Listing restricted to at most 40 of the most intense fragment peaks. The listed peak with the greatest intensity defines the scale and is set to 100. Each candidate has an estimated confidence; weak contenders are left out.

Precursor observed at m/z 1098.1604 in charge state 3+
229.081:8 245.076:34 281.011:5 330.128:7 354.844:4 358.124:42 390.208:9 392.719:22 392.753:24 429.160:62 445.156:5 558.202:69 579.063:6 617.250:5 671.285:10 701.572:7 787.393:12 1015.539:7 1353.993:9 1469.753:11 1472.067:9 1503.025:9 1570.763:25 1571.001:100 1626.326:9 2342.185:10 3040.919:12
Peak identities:
ion	m/z
y8	787.393
b2	229.081
b3	358.124
b4	429.160
b5	558.202
b6	671.285
a3	330.128
internal-DEAE	445.156
Rank 1: (+42.01)-ADEAELLDYEDEEQETVQEARPNGEATAK
Posterior probability: 60%
Alternatives: n/a

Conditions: The sample under study is from Schistosoma mansoni. Sample conditions: material: esophageal fragment of adult worm; time: adult, 45 days after mouse infection. The protease here was trypsin. The experiment used Q Exactive HF as its mass spectrometer.